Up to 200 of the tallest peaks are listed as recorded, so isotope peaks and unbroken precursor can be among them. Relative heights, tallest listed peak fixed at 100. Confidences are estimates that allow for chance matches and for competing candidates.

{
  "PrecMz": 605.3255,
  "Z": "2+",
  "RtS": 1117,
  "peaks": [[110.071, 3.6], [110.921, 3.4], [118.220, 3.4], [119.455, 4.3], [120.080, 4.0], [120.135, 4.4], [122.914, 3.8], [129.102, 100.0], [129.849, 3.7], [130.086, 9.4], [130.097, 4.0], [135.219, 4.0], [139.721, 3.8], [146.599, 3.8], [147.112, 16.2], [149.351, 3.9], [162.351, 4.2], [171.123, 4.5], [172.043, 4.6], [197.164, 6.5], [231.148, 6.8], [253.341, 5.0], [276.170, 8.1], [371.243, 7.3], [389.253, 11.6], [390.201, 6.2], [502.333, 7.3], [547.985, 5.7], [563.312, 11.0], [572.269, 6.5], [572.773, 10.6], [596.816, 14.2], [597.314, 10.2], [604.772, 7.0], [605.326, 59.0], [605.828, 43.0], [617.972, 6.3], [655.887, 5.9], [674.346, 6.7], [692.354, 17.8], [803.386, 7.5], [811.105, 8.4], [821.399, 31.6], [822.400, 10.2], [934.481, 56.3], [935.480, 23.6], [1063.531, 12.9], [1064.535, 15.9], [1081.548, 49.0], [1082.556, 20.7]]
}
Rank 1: KFIEESSNKK (very strong)
Mods: none
Elemental formula: C53H88N14O18
Monoisotopic mass: 1208.6401 Da
Intensity explained: 80%
Bonds covered: 7 of 9
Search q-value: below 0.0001
From protein: GAF domain-containing protein (Fjoh_4927, A5FA41)
Species: Flavobacterium johnsoniae
Interpreted peaks: y1-H2O at 129.102; precursor(2+) at 605.326; y8 at 934.481; y9 at 1081.548; precursor(2+)+i at 605.828; b7 at 821.399; y8+i at 935.480; y9+i at 1082.556; y6 at 692.354; y1 at 147.112; b9+i at 1064.535; precursor-NH3(2+) at 596.816; b9 at 1063.531; b3 at 389.253; y5 at 563.312; b7+i at 822.400; precursor-NH3(2+)+i at 597.314; y1-NH3 at 130.086; b2 at 276.170; b7-H2O at 803.386; b3-H2O at 371.243; y6-H2O at 674.346; int. FIE at 390.201; immonium F at 120.080

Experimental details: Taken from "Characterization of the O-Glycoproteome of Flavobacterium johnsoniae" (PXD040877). The origin of the sample is Flavobacterium johnsoniae UW101. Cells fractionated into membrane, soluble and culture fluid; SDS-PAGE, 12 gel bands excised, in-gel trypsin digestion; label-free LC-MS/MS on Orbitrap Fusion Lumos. Experimental condition: strain: UW101; extract: SDS-PAGE gel bands, trypsin digest. Enzymatic digestion was performed using trypsin. Data were collected on Orbitrap Fusion Lumos.